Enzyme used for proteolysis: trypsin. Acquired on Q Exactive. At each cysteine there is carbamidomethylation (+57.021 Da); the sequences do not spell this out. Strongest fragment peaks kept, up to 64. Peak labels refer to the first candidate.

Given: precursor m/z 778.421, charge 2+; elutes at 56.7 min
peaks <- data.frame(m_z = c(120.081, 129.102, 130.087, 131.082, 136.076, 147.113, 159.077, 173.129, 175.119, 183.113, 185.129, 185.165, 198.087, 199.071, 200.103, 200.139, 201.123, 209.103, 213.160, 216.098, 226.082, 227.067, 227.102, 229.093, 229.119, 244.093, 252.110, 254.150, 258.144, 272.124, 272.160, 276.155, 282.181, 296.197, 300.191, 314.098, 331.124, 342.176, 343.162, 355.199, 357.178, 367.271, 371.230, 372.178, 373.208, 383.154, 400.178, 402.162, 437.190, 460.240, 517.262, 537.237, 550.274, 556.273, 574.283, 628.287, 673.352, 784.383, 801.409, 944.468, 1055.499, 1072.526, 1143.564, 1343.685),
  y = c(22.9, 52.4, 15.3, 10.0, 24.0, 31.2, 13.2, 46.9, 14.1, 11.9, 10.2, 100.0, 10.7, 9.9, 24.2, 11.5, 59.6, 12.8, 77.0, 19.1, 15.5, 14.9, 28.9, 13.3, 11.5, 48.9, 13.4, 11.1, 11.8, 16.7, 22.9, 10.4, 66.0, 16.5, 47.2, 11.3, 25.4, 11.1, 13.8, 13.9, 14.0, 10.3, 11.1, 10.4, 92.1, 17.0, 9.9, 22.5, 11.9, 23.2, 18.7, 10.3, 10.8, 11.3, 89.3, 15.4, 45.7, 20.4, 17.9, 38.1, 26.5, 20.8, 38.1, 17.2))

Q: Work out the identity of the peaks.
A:
* 147.113 = y1 +K
* 276.155 = y2 +E
* 373.208 = y3 +P
* 460.240 = y4 +S
* 517.262 = y5 +G
* 574.283 = y6 +G
* 673.352 = y7 +V
* 801.409 = y8 +Q
* 944.468 = y9 +E(me)
* 1072.526 = y10 +Q
* 1143.564 = y11 +A
* 1343.685 = y13 +SL
* 213.160 = b2 +VL
* 300.191 = b3 +S
* 129.102 = y1-H2O
* 130.087 = y1-NH3
* 258.144 = y2-H2O
* 355.199 = y3-H2O
* 556.273 = y6-H2O
* 784.383 = y8-NH3
* 1055.499 = y10-NH3
* 282.181 = b3-H2O
* 185.165 = a2
* 173.129 = internal LS-CO
* 183.113 = internal LS-H2O
* 185.129 = internal LA
* 200.103 = internal AQ
* 201.123 = internal LS
* 227.102 = internal PE
* 254.150 = internal SLA-H2O
* 272.124 = internal QE(me)
* 272.160 = internal SLA
* 342.176 = internal QVGG
* 343.162 = internal AQE(me)

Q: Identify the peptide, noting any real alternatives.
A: VLSLAQE(me)QVGGSPEK - highly likely, 90%

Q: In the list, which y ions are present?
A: y1, y2, y3, y4, y5, y6, y7, y8, y9, y10, y11 and y13.